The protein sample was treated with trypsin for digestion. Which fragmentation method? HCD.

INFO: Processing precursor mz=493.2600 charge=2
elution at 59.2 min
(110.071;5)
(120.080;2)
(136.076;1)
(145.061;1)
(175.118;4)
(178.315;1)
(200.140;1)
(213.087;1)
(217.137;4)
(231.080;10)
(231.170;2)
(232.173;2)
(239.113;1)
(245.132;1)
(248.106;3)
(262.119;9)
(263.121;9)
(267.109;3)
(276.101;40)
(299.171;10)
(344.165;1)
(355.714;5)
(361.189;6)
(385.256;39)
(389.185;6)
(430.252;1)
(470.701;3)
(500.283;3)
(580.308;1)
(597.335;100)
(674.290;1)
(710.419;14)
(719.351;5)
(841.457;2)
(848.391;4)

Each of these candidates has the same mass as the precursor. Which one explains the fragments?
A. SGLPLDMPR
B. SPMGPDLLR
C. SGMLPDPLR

Answer: C (SGMLPDPLR).

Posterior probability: 0.99
Peak annotations:
- y1, 175.118
- y3, 385.256
- y4, 500.283
- y5, 597.335
- y5(2+), 299.171
- y6, 710.419
- y6(2+), 355.714
- y7, 841.457
- b2, 145.061
- b3, 276.101
- b4, 389.185
- y5-17, 580.308
- a3, 248.106
- a4, 361.189
- int. PD, 213.087
- int. ML-28, 217.137
- int. ML, 245.132